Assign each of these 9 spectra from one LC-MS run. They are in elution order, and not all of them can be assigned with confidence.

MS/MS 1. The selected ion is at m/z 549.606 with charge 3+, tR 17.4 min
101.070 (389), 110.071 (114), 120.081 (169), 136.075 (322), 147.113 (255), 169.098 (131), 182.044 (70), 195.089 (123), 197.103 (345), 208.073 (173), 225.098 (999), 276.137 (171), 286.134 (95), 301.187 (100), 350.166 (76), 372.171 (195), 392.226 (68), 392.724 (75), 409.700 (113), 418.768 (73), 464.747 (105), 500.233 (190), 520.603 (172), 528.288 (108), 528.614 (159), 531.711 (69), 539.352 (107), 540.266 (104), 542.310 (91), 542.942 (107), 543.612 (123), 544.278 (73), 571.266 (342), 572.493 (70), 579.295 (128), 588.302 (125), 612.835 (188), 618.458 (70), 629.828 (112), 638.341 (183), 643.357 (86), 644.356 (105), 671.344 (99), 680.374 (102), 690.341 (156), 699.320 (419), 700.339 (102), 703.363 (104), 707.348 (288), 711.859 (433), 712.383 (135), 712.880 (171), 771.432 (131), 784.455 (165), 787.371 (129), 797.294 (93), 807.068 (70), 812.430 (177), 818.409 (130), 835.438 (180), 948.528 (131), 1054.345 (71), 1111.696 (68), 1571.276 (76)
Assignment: SHFQAQLQQEM[Oxidation]RK
How sure: 0.99
Share of listed intensity explained: 47%; Order taken from the database: S1-H2, L7-Q8, E10-R12
Fragment ions:
101.070 389 immonium Q
110.071 114 immonium H
120.081 169 immonium F
136.075 322 n/a
147.113 255 y1
169.098 131 n/a
182.044 70 n/a
195.089 123 n/a
197.103 345 a2
208.073 173 n/a
225.098 999 b2
276.137 171 internal FQ
286.134 95 b5++
301.187 100 n/a
350.166 76 b6++
372.171 195 b3
392.226 68 n/a
392.724 75 n/a
409.700 113 y6-NH3++
418.768 73 n/a
464.747 105 n/a
500.233 190 b4
520.603 172 n/a
528.288 108 n/a
528.614 159 n/a
531.711 69 n/a
539.352 107 n/a
540.266 104 n/a
542.310 91 n/a
542.942 107 n/a
543.612 123 p-H2O+++
544.278 73 n/a
571.266 342 b5
572.493 70 n/a
579.295 128 y4
588.302 125 n/a
612.835 188 n/a
618.458 70 n/a
629.828 112 n/a
638.341 183 n/a
643.357 86 n/a
644.356 105 n/a
671.344 99 n/a
680.374 102 n/a
690.341 156 n/a
699.320 419 b6
700.339 102 n/a
703.363 104 n/a
707.348 288 y5
711.859 433 y11++
712.383 135 n/a
712.880 171 n/a
771.432 131 n/a
784.455 165 n/a
787.371 129 n/a
797.294 93 n/a
807.068 70 n/a
812.430 177 n/a
818.409 130 n/a
835.438 180 n/a
948.528 131 n/a
1054.345 71 n/a
1111.696 68 n/a
1571.276 76 n/a

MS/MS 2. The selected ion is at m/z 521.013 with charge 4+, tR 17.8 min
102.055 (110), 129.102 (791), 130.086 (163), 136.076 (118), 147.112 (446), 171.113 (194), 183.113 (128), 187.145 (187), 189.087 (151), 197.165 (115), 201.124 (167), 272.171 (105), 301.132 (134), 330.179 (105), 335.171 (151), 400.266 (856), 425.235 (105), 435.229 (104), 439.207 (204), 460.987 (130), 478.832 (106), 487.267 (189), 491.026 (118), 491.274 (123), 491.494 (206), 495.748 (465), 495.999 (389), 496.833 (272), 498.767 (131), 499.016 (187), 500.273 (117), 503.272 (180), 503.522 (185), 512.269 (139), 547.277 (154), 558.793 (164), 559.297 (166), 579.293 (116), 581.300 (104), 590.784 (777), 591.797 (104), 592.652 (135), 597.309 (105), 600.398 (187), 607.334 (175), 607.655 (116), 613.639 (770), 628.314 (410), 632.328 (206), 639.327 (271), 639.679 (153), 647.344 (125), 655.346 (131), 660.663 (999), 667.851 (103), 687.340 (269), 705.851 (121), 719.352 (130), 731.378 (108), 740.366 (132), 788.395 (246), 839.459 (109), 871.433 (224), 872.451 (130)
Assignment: TPGRTSSTLSEDQM[Oxidation]SRLAK
How sure: 0.90
Share of listed intensity explained: 40%; Order taken from the database: G3-S7, S10-D12, Q13-A18
Fragment ions:
102.055 110 immonium E
129.102 791 y1-H2O
130.086 163 y1-NH3
136.076 118 n/a
147.112 446 y1
171.113 194 a2
183.113 128 n/a
187.145 187 n/a
189.087 151 n/a
197.165 115 n/a
201.124 167 y2-NH3
272.171 105 n/a
301.132 134 n/a
330.179 105 n/a
335.171 151 b7-H2O++
400.266 856 n/a
425.235 105 y7++
435.229 104 n/a
439.207 204 n/a
460.987 130 n/a
478.832 106 n/a
487.267 189 n/a
491.026 118 n/a
491.274 123 n/a
491.494 206 n/a
495.748 465 y18++++
495.999 389 y18++++ iso1
496.833 272 n/a
498.767 131 n/a
499.016 187 n/a
500.273 117 n/a
503.272 180 n/a
503.522 185 n/a
512.269 139 n/a
547.277 154 n/a
558.793 164 n/a
559.297 166 n/a
579.293 116 n/a
581.300 104 n/a
590.784 777 y10++
591.797 104 n/a
592.652 135 n/a
597.309 105 n/a
600.398 187 n/a
607.334 175 n/a
607.655 116 n/a
613.639 770 n/a
628.314 410 y17+++
632.328 206 n/a
639.327 271 n/a
639.679 153 n/a
647.344 125 n/a
655.346 131 n/a
660.663 999 y18+++
667.851 103 n/a
687.340 269 b7
705.851 121 n/a
719.352 130 n/a
731.378 108 n/a
740.366 132 n/a
788.395 246 b8
839.459 109 n/a
871.433 224 n/a
872.451 130 n/a

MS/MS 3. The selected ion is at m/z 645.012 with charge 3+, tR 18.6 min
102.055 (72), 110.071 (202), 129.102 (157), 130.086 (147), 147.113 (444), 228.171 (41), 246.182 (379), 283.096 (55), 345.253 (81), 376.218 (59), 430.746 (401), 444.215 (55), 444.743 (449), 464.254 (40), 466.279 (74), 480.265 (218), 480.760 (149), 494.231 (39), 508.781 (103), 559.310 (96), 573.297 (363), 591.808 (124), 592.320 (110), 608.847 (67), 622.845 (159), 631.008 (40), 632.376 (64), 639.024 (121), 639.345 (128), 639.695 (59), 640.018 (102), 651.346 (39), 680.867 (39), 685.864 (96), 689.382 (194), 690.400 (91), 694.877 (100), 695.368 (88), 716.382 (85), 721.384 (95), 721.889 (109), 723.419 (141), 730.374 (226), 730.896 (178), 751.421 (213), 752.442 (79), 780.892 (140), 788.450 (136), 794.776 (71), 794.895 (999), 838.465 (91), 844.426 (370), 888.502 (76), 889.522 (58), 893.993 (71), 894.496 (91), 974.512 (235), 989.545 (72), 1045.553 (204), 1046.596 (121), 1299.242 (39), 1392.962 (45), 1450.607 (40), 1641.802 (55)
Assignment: SGIHRTVHAGEVGSAEVVK
How sure: 0.99
Share of listed intensity explained: 60%; Order taken from the database: S1-V7, S14-A15
Fragment ions:
102.055 72 immonium E
110.071 202 immonium H
129.102 157 y1-H2O
130.086 147 y1-NH3
147.113 444 y1
228.171 41 y2-H2O
246.182 379 y2
283.096 55 n/a
345.253 81 y3
376.218 59 b7++
430.746 401 n/a
444.215 55 n/a
444.743 449 b8++
464.254 40 n/a
466.279 74 n/a
480.265 218 b9++
480.760 149 n/a
494.231 39 n/a
508.781 103 b10++
559.310 96 n/a
573.297 363 b11++
591.808 124 y12++
592.320 110 n/a
608.847 67 n/a
622.845 159 n/a
631.008 40 n/a
632.376 64 n/a
639.024 121 n/a
639.345 128 p-NH3+++
639.695 59 n/a
640.018 102 n/a
651.346 39 b13++
680.867 39 n/a
685.864 96 n/a
689.382 194 y7
690.400 91 n/a
694.877 100 n/a
695.368 88 n/a
716.382 85 n/a
721.384 95 n/a
721.889 109 n/a
723.419 141 n/a
730.374 226 b15++
730.896 178 n/a
751.421 213 b7
752.442 79 n/a
780.892 140 n/a
788.450 136 y8
794.776 71 n/a
794.895 999 b16++
838.465 91 n/a
844.426 370 b17++
888.502 76 n/a
889.522 58 n/a
893.993 71 n/a
894.496 91 n/a
974.512 235 y10
989.545 72 n/a
1045.553 204 y11
1046.596 121 n/a
1299.242 39 n/a
1392.962 45 n/a
1450.607 40 n/a
1641.802 55 n/a

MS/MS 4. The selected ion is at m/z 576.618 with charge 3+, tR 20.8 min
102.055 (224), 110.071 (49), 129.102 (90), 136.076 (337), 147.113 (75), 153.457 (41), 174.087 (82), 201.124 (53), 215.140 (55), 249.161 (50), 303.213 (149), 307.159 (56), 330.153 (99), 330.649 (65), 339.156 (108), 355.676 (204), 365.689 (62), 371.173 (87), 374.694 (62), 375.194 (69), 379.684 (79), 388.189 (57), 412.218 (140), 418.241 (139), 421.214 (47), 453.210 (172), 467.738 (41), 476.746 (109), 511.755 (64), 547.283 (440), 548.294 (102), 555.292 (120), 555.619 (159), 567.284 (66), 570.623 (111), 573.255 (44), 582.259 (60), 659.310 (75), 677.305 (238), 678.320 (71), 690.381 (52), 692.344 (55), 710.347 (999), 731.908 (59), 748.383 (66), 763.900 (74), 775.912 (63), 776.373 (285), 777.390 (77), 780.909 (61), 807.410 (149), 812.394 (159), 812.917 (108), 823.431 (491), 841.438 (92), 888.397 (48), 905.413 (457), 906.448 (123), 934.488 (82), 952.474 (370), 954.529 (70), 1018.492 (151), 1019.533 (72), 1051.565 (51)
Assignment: NSM[Oxidation]RATVELYEDRK
How sure: 0.99
Share of listed intensity explained: 68%; Order taken from the database: S2-T6
Fragment ions:
102.055 224 immonium E
110.071 49 n/a
129.102 90 y1-H2O
136.076 337 immonium Y
147.113 75 y1
153.457 41 n/a
174.087 82 a2
201.124 53 internal TV
215.140 55 n/a
249.161 50 n/a
303.213 149 y2
307.159 56 n/a
330.153 99 b6-H2O++
330.649 65 n/a
339.156 108 b6++
355.676 204 y5++
365.689 62 n/a
371.173 87 n/a
374.694 62 n/a
375.194 69 n/a
379.684 79 b7-H2O++
388.189 57 n/a
412.218 140 y6++
418.241 139 y3
421.214 47 n/a
453.210 172 b8++
467.738 41 y7-H2O++
476.746 109 y7++
511.755 64 n/a
547.283 440 y4
548.294 102 n/a
555.292 120 n/a
555.619 159 n/a
567.284 66 n/a
570.623 111 n/a
573.255 44 n/a
582.259 60 n/a
659.310 75 n/a
677.305 238 b6
678.320 71 n/a
690.381 52 n/a
692.344 55 y5-H2O
710.347 999 y5
731.908 59 n/a
748.383 66 n/a
763.900 74 n/a
775.912 63 n/a
776.373 285 b7
777.390 77 n/a
780.909 61 n/a
807.410 149 y13++
812.394 159 n/a
812.917 108 n/a
823.431 491 y6
841.438 92 n/a
888.397 48 b8-NH3
905.413 457 b8
906.448 123 n/a
934.488 82 n/a
952.474 370 y7
954.529 70 n/a
1018.492 151 b9
1019.533 72 n/a
1051.565 51 n/a

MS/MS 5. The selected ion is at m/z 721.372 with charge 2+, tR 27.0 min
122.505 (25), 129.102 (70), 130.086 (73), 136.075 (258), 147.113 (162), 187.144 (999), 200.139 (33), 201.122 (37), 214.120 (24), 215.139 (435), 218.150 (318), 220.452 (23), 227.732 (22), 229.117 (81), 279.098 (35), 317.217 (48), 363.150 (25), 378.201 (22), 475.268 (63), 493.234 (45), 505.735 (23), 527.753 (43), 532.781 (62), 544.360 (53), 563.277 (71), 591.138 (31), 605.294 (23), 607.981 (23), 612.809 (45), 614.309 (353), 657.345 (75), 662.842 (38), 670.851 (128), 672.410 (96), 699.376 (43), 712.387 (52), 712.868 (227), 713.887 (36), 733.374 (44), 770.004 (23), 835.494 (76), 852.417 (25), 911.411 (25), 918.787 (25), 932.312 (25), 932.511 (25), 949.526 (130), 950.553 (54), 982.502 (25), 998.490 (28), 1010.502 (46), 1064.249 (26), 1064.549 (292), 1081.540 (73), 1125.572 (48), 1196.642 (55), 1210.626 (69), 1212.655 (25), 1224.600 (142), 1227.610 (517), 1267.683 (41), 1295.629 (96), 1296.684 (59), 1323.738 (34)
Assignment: TLYDNYQRAVAK
How sure: 0.99
Share of listed intensity explained: 80%; Order taken from the database: none
Fragment ions:
122.505 25 n/a
129.102 70 y1-H2O
130.086 73 y1-NH3
136.075 258 immonium Y
147.113 162 y1
187.144 999 a2
200.139 33 y2-H2O
201.122 37 y2-NH3
214.120 24 n/a
215.139 435 b2
218.150 318 y2
220.452 23 n/a
227.732 22 n/a
229.117 81 n/a
279.098 35 internal YD
317.217 48 y3
363.150 25 n/a
378.201 22 b3
475.268 63 y8++
493.234 45 b4
505.735 23 n/a
527.753 43 b8++
532.781 62 y9++
544.360 53 y5
563.277 71 b9++
591.138 31 n/a
605.294 23 y10-H2O++
607.981 23 n/a
612.809 45 b10++
614.309 353 y10++
657.345 75 n/a
662.842 38 n/a
670.851 128 y11++
672.410 96 y6
699.376 43 n/a
712.387 52 n/a
712.868 227 p-NH3++
713.887 36 n/a
733.374 44 n/a
770.004 23 n/a
835.494 76 y7
852.417 25 n/a
911.411 25 n/a
918.787 25 n/a
932.312 25 n/a
932.511 25 y8-NH3
949.526 130 y8
950.553 54 n/a
982.502 25 n/a
998.490 28 n/a
1010.502 46 n/a
1064.249 26 n/a
1064.549 292 y9
1081.540 73 n/a
1125.572 48 n/a
1196.642 55 n/a
1210.626 69 n/a
1212.655 25 n/a
1224.600 142 b10
1227.610 517 y10
1267.683 41 n/a
1295.629 96 b11
1296.684 59 n/a
1323.738 34 n/a

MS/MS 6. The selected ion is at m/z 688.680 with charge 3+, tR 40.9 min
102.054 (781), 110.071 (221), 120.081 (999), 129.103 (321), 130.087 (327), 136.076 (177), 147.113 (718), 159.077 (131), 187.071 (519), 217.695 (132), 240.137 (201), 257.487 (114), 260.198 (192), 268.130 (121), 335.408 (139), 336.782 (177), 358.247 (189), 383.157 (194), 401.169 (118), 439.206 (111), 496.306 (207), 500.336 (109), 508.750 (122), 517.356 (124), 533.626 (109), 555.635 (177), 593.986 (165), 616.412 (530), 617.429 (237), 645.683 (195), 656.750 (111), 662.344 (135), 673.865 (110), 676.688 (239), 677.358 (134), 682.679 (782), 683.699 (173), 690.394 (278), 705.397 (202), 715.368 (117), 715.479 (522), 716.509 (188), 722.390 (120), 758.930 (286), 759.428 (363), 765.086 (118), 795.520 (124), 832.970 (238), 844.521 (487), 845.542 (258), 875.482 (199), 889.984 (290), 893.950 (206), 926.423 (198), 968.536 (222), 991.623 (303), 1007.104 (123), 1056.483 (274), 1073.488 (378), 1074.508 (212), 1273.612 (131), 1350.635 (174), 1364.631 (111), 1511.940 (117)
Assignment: EGVDFHTSAEFEVVRTIK
How sure: 0.90
Share of listed intensity explained: 47%; Order taken from the database: E1-G2, V3-D4, F5-E10, V14-T16
Fragment ions:
102.054 781 a1
110.071 221 immonium H
120.081 999 immonium F
129.103 321 y1-H2O
130.087 327 y1-NH3
136.076 177 n/a
147.113 718 y1
159.077 131 a2
187.071 519 b2
217.695 132 n/a
240.137 201 n/a
257.487 114 n/a
260.198 192 y2
268.130 121 b3-H2O
335.408 139 n/a
336.782 177 n/a
358.247 189 y6++
383.157 194 b4-H2O
401.169 118 b4
439.206 111 n/a
496.306 207 y8++
500.336 109 n/a
508.750 122 n/a
517.356 124 n/a
533.626 109 n/a
555.635 177 n/a
593.986 165 n/a
616.412 530 y5
617.429 237 n/a
645.683 195 n/a
656.750 111 n/a
662.344 135 n/a
673.865 110 n/a
676.688 239 n/a
677.358 134 n/a
682.679 782 p-H2O+++
683.699 173 n/a
690.394 278 n/a
705.397 202 n/a
715.368 117 n/a
715.479 522 y6
716.509 188 n/a
722.390 120 n/a
758.930 286 n/a
759.428 363 n/a
765.086 118 n/a
795.520 124 n/a
832.970 238 n/a
844.521 487 y7
845.542 258 n/a
875.482 199 n/a
889.984 290 n/a
893.950 206 n/a
926.423 198 n/a
968.536 222 n/a
991.623 303 n/a
1007.104 123 n/a
1056.483 274 n/a
1073.488 378 n/a
1074.508 212 n/a
1273.612 131 n/a
1350.635 174 n/a
1364.631 111 n/a
1511.940 117 n/a

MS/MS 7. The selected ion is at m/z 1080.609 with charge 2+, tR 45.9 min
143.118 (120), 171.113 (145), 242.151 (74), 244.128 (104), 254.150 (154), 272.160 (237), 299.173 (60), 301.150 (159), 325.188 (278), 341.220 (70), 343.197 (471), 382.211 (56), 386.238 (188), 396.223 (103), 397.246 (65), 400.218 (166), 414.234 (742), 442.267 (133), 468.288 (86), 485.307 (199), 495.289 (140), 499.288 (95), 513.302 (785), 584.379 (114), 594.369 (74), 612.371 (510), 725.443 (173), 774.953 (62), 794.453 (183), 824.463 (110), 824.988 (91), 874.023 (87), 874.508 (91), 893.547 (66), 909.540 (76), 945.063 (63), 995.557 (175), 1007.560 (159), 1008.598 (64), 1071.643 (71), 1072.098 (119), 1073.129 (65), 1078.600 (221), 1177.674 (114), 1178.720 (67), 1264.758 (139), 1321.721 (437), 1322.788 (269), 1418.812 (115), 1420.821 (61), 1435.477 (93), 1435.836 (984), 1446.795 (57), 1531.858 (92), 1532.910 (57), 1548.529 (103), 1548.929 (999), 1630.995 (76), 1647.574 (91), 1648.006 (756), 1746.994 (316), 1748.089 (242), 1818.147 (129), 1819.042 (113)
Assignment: GITAAVVINGSVANVGGTLRYK
How sure: 0.99
Share of listed intensity explained: 50%; Order taken from the database: G1-I2, I8-N9, G10-S11, N14-V15, G16-K22
Fragment ions:
143.118 120 a2
171.113 145 b2
242.151 74 internal AAV
244.128 104 internal TAA
254.150 154 b3-H2O
272.160 237 b3
299.173 60 n/a
301.150 159 n/a
325.188 278 b4-H2O
341.220 70 internal AAVV
343.197 471 b4
382.211 56 n/a
386.238 188 a5
396.223 103 b5-H2O
397.246 65 n/a
400.218 166 n/a
414.234 742 b5
442.267 133 n/a
468.288 86 n/a
485.307 199 a6
495.289 140 b6-H2O
499.288 95 n/a
513.302 785 b6
584.379 114 a7
594.369 74 n/a
612.371 510 b7
725.443 173 n/a
774.953 62 n/a
794.453 183 y7
824.463 110 y16++
824.988 91 n/a
874.023 87 n/a
874.508 91 n/a
893.547 66 n/a
909.540 76 n/a
945.063 63 n/a
995.557 175 y20++
1007.560 159 y9
1008.598 64 n/a
1071.643 71 n/a
1072.098 119 p-NH3++
1073.129 65 n/a
1078.600 221 y10
1177.674 114 y11
1178.720 67 n/a
1264.758 139 n/a
1321.721 437 y13
1322.788 269 n/a
1418.812 115 n/a
1420.821 61 n/a
1435.477 93 n/a
1435.836 984 n/a
1446.795 57 n/a
1531.858 92 n/a
1532.910 57 n/a
1548.529 103 n/a
1548.929 999 n/a
1630.995 76 n/a
1647.574 91 n/a
1648.006 756 n/a
1746.994 316 y17
1748.089 242 n/a
1818.147 129 n/a
1819.042 113 n/a

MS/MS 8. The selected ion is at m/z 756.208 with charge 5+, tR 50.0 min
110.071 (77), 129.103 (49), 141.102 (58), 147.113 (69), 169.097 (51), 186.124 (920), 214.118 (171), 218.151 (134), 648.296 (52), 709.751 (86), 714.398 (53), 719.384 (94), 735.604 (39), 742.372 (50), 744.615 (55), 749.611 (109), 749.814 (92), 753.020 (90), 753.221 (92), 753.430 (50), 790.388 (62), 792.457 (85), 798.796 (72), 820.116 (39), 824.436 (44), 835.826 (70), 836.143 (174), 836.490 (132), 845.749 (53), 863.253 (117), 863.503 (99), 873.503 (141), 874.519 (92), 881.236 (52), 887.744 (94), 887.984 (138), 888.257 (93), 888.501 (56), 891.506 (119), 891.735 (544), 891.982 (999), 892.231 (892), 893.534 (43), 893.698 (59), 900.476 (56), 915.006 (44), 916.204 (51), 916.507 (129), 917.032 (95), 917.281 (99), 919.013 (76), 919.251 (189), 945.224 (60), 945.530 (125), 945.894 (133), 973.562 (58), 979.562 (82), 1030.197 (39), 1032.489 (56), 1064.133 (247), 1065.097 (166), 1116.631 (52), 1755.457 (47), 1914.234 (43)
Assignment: NVDARWTTSQLLQHPFVTVDSNKPIRELIAEAK
How sure: 0.60
Fragment ions:
110.071 77 immonium H
129.103 49 y1-H2O
141.102 58 n/a
147.113 69 y1
169.097 51 n/a
186.124 920 a2
214.118 171 b2
218.151 134 y2
648.296 52 n/a
709.751 86 n/a
714.398 53 n/a
719.384 94 n/a
735.604 39 n/a
742.372 50 b6
744.615 55 n/a
749.611 109 n/a
749.814 92 n/a
753.020 90 n/a
753.221 92 n/a
753.430 50 n/a
790.388 62 n/a
792.457 85 y14++
798.796 72 n/a
820.116 39 n/a
824.436 44 n/a
835.826 70 n/a
836.143 174 n/a
836.490 132 n/a
845.749 53 n/a
863.253 117 n/a
863.503 99 n/a
873.503 141 y23+++
874.519 92 n/a
881.236 52 n/a
887.744 94 n/a
887.984 138 n/a
888.257 93 n/a
888.501 56 n/a
891.506 119 n/a
891.735 544 n/a
891.982 999 n/a
892.231 892 n/a
893.534 43 n/a
893.698 59 n/a
900.476 56 n/a
915.006 44 n/a
916.204 51 n/a
916.507 129 n/a
917.032 95 n/a
917.281 99 n/a
919.013 76 n/a
919.251 189 n/a
945.224 60 n/a
945.530 125 n/a
945.894 133 n/a
973.562 58 n/a
979.562 82 n/a
1030.197 39 n/a
1032.489 56 n/a
1064.133 247 n/a
1065.097 166 n/a
1116.631 52 n/a
1755.457 47 n/a
1914.234 43 n/a

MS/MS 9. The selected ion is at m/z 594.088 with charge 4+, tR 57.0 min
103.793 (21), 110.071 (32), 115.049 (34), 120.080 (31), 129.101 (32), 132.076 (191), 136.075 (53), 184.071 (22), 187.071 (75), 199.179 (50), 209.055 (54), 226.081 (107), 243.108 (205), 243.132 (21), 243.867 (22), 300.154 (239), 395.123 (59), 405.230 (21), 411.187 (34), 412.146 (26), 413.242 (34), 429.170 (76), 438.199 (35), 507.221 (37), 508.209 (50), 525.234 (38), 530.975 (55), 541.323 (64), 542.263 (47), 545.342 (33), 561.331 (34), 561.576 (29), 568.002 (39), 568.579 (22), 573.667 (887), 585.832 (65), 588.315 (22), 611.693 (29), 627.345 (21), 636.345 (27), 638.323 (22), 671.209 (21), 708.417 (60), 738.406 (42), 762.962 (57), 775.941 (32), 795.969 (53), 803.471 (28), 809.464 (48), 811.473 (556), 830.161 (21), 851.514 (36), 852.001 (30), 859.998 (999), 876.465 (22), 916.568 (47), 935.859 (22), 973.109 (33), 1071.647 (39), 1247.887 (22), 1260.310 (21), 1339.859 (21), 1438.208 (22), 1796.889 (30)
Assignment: NQGELIPPVLRFTVTYLREK
How sure: 0.90
Share of listed intensity explained: 71%; Order taken from the database: N1-Q2, G3-E4, V9-V14, L17-K20
Fragment ions:
103.793 21 n/a
110.071 32 n/a
115.049 34 n/a
120.080 31 immonium F
129.101 32 y1-H2O
132.076 191 n/a
136.075 53 immonium Y
184.071 22 n/a
187.071 75 internal GE
199.179 50 n/a
209.055 54 n/a
226.081 107 b2-NH3
243.108 205 b2
243.132 21 internal EL
243.867 22 n/a
300.154 239 internal GEL
395.123 59 n/a
405.230 21 y6++
411.187 34 n/a
412.146 26 b4-NH3
413.242 34 internal GELI
429.170 76 b4
438.199 35 n/a
507.221 37 n/a
508.209 50 n/a
525.234 38 b5-NH3
530.975 55 n/a
541.323 64 y13+++
542.263 47 b5
545.342 33 y4
561.331 34 n/a
561.576 29 n/a
568.002 39 n/a
568.579 22 n/a
573.667 887 y14+++
585.832 65 n/a
588.315 22 n/a
611.693 29 n/a
627.345 21 n/a
636.345 27 n/a
638.323 22 b6-NH3
671.209 21 n/a
708.417 60 y5
738.406 42 n/a
762.962 57 y12++
775.941 32 n/a
795.969 53 n/a
803.471 28 n/a
809.464 48 y6
811.473 556 y13++
830.161 21 n/a
851.514 36 n/a
852.001 30 n/a
859.998 999 y14++
876.465 22 n/a
916.568 47 n/a
935.859 22 n/a
973.109 33 n/a
1071.647 39 n/a
1247.887 22 n/a
1260.310 21 n/a
1339.859 21 n/a
1438.208 22 n/a
1796.889 30 n/a

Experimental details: The sample material stems from Homo sapiens. Protein cleavage by trypsin. The fragmentation method was HCD.